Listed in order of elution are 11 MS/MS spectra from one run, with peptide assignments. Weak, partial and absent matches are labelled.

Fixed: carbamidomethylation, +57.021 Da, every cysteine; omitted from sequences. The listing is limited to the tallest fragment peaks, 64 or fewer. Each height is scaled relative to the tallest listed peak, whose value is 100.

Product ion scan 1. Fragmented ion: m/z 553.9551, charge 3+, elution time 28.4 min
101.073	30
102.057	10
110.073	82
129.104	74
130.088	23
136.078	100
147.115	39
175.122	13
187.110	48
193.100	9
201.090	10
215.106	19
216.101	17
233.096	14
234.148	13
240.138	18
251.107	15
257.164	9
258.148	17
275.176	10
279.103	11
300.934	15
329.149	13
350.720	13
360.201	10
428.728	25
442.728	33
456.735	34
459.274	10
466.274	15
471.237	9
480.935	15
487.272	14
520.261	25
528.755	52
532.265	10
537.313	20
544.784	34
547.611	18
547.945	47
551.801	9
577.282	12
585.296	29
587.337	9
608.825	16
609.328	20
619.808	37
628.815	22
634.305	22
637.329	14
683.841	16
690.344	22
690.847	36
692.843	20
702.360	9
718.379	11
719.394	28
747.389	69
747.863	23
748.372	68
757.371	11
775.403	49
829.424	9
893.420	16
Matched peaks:
101.07 Q immonium
102.06 E immonium
110.07 H immonium
129.10 y1-H2O
130.09 y1-NH3
136.08 Y immonium
147.12 y1
193.10 a2
201.09 internal AE
216.10 internal SQ
257.16 y2-H2O
258.15 y2-NH3
275.18 y2
442.73 b8 2+
456.74 y8 2+
471.24 b9 2+
520.26 internal YRAE
528.76 b10 2+
547.61 p-H2O 3+
547.95 p-NH3 3+
577.28 b5
585.30 b11 2+
619.81 b12-H2O 2+
628.82 b12 2+
634.31 b6
683.84 b13-H2O 2+
692.84 b13 2+
718.38 y6
719.39 a7
747.39 b7
747.86 b14-H2O 2+
775.40 y7
Assignment: GYRAEGIHGDLSQQK as its M+1 isotope
Confidence: very strong, 99%

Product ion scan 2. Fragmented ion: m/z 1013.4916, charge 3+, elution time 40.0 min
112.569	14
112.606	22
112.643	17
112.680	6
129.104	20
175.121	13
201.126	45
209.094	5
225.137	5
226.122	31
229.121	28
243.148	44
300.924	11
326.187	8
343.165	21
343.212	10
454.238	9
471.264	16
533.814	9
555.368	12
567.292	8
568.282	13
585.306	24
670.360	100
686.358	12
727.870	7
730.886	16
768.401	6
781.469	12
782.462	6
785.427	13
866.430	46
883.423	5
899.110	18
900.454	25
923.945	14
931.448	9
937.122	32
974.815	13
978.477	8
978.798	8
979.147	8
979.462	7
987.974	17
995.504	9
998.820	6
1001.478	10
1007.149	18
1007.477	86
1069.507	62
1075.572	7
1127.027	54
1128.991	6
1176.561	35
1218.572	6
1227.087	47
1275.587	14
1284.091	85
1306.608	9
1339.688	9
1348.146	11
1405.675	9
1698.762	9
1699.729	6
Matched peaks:
175.12 y1
201.13 a2
229.12 b2
243.15 internal NK
326.19 y3-NH3
343.17 b3
343.21 y3
454.24 b4-NH3
471.26 b4
533.81 y9 2+
555.37 y5
567.29 b5-H2O
568.28 b5-NH3
585.31 b5
670.36 y12 2+
686.36 b6
727.87 y13 2+
768.40 b7-NH3
781.47 y7
785.43 b7
866.43 y15 2+
883.42 b8-NH3
900.45 b8
923.95 y16 2+
937.12 y24 3+
974.82 y25 3+
979.46 y17-NH3 2+
987.97 y17 2+
1007.15 p-H2O 3+
1007.48 p-NH3 3+
1069.51 y18 2+
1127.03 y19 2+
1128.99 b19 2+
1176.56 y20 2+
1218.57 y21-NH3 2+
1227.09 y21 2+
1275.59 y22-NH3 2+
1284.09 y22 2+
1306.61 b11
1348.15 y23 2+
1698.76 b14
Assignment: DINKNTVDYQDNYDGSEREPEVLPAR as its M+1 isotope
Confidence: very strong, 99%

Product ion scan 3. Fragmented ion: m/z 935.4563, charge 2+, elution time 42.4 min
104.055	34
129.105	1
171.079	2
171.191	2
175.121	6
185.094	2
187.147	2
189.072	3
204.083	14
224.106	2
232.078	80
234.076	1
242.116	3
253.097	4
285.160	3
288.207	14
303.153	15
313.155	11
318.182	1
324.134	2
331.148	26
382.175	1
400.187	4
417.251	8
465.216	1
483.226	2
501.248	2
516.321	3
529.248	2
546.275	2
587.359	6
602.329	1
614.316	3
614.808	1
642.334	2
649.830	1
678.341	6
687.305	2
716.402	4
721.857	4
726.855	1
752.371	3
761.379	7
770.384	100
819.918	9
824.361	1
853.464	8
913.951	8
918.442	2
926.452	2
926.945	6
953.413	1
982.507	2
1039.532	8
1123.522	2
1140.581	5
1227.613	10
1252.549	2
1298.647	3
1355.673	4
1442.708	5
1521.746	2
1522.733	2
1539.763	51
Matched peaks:
104.06 M immonium
175.12 y1
185.09 internal PS
204.08 a2
224.11 internal PSG-H2O
232.08 b2
242.12 internal PSG
288.21 y2
303.15 a3
313.16 internal PSGA
324.13 internal GEH
331.15 b3
400.19 internal PSGAS
417.25 y3
516.32 y4
587.36 y5
614.32 y11 2+
649.83 y12 2+
678.34 y13 2+
716.40 y6
721.86 y14 2+
761.38 y15-H2O 2+
770.38 y15 2+
819.92 y16 2+
853.46 y7
926.45 p-H2O 2+
926.95 p-NH3 2+
982.51 y8
1039.53 y9
1140.58 y10
1227.61 y11
1298.65 y12
1355.67 y13
1442.71 y14
1521.75 y15-H2O
1522.73 y15-NH3
1539.76 y15
Assignment: (+43.01)-GMVPSGASTGEHEAVELR
Confidence: strong, 90%

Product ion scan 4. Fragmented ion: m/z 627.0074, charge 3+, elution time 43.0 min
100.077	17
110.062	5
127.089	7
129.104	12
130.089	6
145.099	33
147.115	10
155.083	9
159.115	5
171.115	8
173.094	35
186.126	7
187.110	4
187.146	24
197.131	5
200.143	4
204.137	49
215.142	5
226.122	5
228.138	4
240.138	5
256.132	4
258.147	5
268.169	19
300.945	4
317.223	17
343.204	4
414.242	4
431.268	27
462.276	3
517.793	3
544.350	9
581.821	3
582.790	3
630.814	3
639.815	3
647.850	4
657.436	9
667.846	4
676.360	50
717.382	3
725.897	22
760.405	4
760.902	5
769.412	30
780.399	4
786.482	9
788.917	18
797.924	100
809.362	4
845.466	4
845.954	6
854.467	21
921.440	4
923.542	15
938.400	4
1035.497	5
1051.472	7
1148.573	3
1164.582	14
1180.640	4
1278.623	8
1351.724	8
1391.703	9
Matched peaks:
226.12 b3-H2O
582.79 b11 2+
630.81 b12-H2O 2+
639.82 b12 2+
780.40 b15-NH3 2+
788.92 b15 2+
809.36 b8
938.40 b9
1164.58 b11
1278.62 b12
1391.70 b13
Assignment: GSVGNEQHELINIGKAGR
Confidence: very weak, 30%

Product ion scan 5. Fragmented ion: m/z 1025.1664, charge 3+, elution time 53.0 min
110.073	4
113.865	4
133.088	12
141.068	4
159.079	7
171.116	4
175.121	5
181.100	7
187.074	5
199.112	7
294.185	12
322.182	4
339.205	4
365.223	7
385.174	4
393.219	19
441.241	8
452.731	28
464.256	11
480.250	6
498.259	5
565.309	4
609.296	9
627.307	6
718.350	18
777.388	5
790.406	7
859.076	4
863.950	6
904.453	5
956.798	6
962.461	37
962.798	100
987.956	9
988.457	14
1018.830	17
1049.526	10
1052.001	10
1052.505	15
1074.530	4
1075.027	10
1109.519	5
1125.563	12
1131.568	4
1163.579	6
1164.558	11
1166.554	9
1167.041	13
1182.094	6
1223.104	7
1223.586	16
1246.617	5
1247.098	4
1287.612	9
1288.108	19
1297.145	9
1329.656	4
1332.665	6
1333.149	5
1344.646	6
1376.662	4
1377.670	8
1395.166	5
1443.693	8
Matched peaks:
159.08 a2
175.12 y1
187.07 b2
385.17 b4
441.24 internal EPTL
452.73 y7 2+
480.25 b5-H2O
498.26 b5
609.30 y10 2+
627.31 b6
718.35 y12 2+
904.45 y7
962.80 y25 3+
987.96 y17 2+
988.46 y17 2+ M+1
1052.00 y18 2+
1052.51 y18 2+ M+1
1109.52 y19 2+
1167.04 y20 2+
1288.11 y22 2+
1344.65 y23 2+
1395.17 y24 2+
1443.69 y25 2+
Assignment: GEPTLELN(+0.98)DKGGYFDFAPTDLGENCRR as its M+1 isotope
Confidence: strong, 90%

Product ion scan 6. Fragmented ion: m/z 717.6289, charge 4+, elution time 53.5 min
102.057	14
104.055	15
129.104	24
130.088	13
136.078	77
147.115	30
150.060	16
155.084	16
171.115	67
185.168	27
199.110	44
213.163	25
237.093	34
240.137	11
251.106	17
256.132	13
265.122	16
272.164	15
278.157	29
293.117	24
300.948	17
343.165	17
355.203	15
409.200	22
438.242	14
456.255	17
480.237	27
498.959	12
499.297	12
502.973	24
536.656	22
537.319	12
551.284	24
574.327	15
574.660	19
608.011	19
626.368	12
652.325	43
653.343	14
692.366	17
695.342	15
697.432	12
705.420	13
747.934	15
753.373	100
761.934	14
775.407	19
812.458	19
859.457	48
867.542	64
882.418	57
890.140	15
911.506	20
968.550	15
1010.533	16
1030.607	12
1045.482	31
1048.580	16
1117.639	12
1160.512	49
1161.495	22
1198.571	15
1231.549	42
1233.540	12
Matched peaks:
102.06 E immonium
104.06 M immonium
129.10 y1-H2O
130.09 y1-NH3
136.08 Y immonium
147.12 y1
155.08 internal PG
171.12 a2
185.17 internal IV-CO
199.11 b2
213.16 internal IV
256.13 b3
265.12 internal YE-CO
278.16 y2
293.12 internal YE
343.17 b4
355.20 internal PGSI
409.20 y3
438.24 b5-H2O
456.26 b5
480.24 y4
608.01 b18 3+
626.37 b12 2+
652.33 y6
753.37 y7
761.93 b15 2+
882.42 y8
890.14 y25 3+
911.51 b18 2+
1045.48 y9
1160.51 y10
1231.55 y11
Assignment: TPGSIVAIRPMKDGVIADYETTAAMMK as its M+1 isotope
Confidence: very strong, 99%

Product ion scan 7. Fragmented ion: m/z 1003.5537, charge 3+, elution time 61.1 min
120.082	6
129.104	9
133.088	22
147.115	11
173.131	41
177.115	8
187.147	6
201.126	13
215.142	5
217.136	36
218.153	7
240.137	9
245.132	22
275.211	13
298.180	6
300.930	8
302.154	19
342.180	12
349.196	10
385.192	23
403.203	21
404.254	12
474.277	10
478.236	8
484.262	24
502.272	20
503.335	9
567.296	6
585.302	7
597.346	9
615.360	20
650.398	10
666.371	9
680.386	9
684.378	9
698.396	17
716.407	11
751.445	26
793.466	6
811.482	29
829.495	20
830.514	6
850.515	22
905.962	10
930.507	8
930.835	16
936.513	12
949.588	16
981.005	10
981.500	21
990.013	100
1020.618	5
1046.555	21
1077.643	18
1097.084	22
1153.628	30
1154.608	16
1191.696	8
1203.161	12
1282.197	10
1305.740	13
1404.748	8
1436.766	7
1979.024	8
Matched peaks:
120.08 F immonium
129.10 y1-H2O
147.12 y1
173.13 a2
187.15 internal LT-CO
201.13 b2
215.14 internal LT
217.14 internal PF-CO
245.13 internal PF
275.21 y2
298.18 b3
302.15 internal PFG
342.18 internal NGAV
403.20 internal PFGT
404.25 y3
474.28 a5
484.26 b5-H2O
502.27 b5
585.30 b6-H2O
615.36 internal PFGTVL
650.40 y5
684.38 b7-H2O
751.45 y6
850.52 y7
905.96 y17 2+
949.59 y8
981.01 y19-H2O 2+
981.50 y19-NH3 2+
990.01 y19 2+
1020.62 y9
1046.56 y20 2+
1077.64 y10
1097.08 y21 2+
1153.63 y22 2+
1191.70 y11
1203.16 y23 2+
1282.20 y25 2+
1305.74 y12
1436.77 y13
1979.02 y19
Assignment: SLPFGTVLTLPATGSEMNNGAVVTFVEKK as its M+1 isotope
Confidence: very strong, 99%

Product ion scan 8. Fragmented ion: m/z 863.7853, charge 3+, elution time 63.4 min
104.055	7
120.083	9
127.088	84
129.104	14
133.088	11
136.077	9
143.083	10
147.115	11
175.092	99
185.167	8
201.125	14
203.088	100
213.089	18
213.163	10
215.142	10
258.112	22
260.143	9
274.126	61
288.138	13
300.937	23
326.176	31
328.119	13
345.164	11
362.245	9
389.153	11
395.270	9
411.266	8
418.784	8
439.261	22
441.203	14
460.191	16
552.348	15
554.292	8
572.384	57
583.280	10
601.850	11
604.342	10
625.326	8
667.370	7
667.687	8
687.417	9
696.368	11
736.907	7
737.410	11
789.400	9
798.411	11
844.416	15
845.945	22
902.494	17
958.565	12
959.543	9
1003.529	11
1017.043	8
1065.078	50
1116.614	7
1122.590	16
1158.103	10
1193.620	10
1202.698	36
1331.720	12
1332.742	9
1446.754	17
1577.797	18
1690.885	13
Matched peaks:
104.06 M immonium
120.08 F immonium
129.10 y1-H2O
143.08 internal AA
147.12 y1
175.09 a2
201.13 internal IS
203.09 b2
213.09 internal DP
258.11 internal AAD
274.13 b3
326.18 internal PDI
328.12 internal DPD
345.16 b4
362.25 y3
389.15 internal MAAD
439.26 internal PDII
441.20 internal DPDI
460.19 b5
552.35 internal PDIIL
572.38 y5
601.85 y11 2+
687.42 y6
789.40 y14 2+
845.95 y15 2+
902.49 y16 2+
958.57 y9
1065.08 y19 2+
1122.59 y20 2+
1158.10 y21 2+
1193.62 y22 2+
1202.70 y11
1331.72 y12
1446.75 y13
1577.80 y14
1690.89 y15
Assignment: AMAADPDIILMDEPFSALDPISKK as its M+1 isotope
Confidence: very strong, 99%

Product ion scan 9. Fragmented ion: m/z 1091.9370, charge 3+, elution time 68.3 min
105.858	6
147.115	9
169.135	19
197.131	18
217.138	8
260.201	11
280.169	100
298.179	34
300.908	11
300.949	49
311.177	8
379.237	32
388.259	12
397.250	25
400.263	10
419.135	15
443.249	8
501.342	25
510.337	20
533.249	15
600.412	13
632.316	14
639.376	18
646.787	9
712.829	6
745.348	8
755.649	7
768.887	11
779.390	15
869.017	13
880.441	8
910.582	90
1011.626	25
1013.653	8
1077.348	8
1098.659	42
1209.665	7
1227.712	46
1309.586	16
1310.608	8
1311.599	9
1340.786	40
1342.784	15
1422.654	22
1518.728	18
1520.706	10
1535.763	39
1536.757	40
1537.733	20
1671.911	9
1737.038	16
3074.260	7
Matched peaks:
147.12 y1
169.14 internal PV-CO
197.13 internal PV
260.20 y2
280.17 internal PVT-H2O
298.18 internal PVT
311.18 internal PNV
388.26 y3
397.25 internal PVTV
501.34 y4
510.34 internal PVTVI
533.25 b5
600.41 y5
632.32 b6
639.38 internal PVTVIE
779.39 b7
869.02 y16 2+
880.44 b8
910.58 y8
1011.63 y9
1098.66 y10
1209.67 y11-H2O
1227.71 y11
1309.59 b12
1340.79 y12
1422.65 b13
1518.73 b14-NH3
1535.76 b14
1536.76 b14 M+1
1737.04 y16
Assignment: VGM(+15.99)TQVFTENGELIPVTVIESTPNVVLQLK as its M+2 isotope
Confidence: very strong, 99%

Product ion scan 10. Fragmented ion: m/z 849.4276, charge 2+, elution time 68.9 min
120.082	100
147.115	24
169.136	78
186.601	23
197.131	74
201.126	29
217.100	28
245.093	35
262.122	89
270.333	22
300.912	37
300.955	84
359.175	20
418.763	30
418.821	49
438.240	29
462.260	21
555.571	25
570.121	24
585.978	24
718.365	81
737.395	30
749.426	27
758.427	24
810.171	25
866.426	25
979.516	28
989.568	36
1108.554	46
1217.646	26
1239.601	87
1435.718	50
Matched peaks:
120.08 F immonium
147.12 y1
169.14 internal PV-CO
197.13 internal PV
245.09 b2-NH3
262.12 b2
359.18 b3
438.24 y4
718.37 y13 2+
737.40 y7
866.43 y8
979.52 y9
1108.55 y10
1239.60 y11
1435.72 y13
Assignment: FNPVMELEDLAGFSK as its M+1 isotope
Confidence: very strong, 99%

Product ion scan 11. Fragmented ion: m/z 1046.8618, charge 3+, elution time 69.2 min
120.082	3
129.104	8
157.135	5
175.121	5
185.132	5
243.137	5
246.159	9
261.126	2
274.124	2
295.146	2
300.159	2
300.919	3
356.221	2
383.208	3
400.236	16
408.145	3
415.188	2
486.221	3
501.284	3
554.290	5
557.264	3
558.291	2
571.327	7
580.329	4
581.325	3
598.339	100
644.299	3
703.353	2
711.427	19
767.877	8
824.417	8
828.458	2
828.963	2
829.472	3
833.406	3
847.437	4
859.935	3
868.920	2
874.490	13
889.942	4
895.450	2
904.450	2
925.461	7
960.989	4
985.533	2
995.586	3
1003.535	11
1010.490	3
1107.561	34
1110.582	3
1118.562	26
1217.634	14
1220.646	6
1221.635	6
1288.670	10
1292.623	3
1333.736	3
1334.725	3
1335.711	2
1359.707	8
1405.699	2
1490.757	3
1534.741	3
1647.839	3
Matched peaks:
157.14 a2
175.12 y1
185.13 b2
243.14 internal LE
274.12 internal MAA
300.16 internal LEG
356.22 internal LEL
383.21 y3-NH3
400.24 y3
408.15 internal DEY
415.19 internal LEGD
486.22 b5
501.28 y4
557.26 b6
580.33 y5-H2O
598.34 y5
644.30 b7
703.35 b13 2+
711.43 y6
767.88 b14 2+
824.42 b15 2+
874.49 y7
889.94 b16 2+
925.46 b17 2+
1003.54 y8
1118.56 y9
1217.63 y10
1288.67 y11
1292.62 b12
1359.71 y12
1405.70 b13
1490.76 y13
1534.74 b14
1647.84 b15
Assignment: ALEGDASYEEKVLELMAAVDEYIPTPQR as its M+1 isotope
Confidence: very strong, 99%

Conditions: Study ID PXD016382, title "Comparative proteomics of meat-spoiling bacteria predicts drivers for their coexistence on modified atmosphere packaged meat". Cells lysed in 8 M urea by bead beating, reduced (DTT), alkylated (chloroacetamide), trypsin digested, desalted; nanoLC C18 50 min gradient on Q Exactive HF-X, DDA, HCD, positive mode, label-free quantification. Recorded for this sample: material: bacterial cells; medium: meat simulation medium; time: exponential growth phase. The protein sample was treated with trypsin for digestion. Setup: Q Exactive HF-X, HCD.